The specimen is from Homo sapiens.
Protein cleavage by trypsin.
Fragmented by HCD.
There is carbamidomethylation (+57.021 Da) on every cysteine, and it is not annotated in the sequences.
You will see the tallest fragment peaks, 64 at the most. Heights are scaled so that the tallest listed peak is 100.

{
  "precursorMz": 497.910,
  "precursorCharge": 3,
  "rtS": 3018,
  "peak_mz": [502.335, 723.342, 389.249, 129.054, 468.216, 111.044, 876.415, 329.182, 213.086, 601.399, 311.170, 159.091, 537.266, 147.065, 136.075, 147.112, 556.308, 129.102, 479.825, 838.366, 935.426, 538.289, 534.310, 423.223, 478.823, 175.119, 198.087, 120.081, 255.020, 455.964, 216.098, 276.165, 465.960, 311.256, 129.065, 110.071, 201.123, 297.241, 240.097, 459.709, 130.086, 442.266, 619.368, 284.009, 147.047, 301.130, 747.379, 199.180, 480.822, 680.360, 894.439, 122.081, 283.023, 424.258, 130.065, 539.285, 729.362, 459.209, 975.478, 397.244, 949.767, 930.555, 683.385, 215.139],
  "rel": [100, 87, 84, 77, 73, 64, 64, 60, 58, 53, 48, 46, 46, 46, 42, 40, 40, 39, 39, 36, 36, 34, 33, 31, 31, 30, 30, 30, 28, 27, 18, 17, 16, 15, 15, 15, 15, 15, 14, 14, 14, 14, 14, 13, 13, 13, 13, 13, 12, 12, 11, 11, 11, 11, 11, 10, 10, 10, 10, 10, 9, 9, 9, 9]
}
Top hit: QSIINPDWNFEK isolated at M+1 (prob. 0.70); or QSIIN[Deamidated]PDWNFEK (prob. 0.20)
The extra dalton could be deamidation or an isotope peak.
Protein: Vesicle-fusing ATPase (NSF, P46459)
Location: 206-217
Observed mass: 1490.708 Da (M+1 peak)
Ion assignments, taking the likeliest candidate:
147.11 y1
423.22 y3
537.27 y4
723.34 y5
838.37 y6
935.43 y7
468.22 y7²⁺
216.10 b2
329.18 b3
442.27 b4
556.31 b5
129.10 y1-H2O
130.09 y1-NH3
459.21 y7-H2O²⁺
198.09 b2-H2O
311.17 b3-H2O
424.26 b4-H2O
539.29 b5-NH3
120.08 Imm-F
159.09 Imm-W
459.71 y7-H2O²⁺ 13C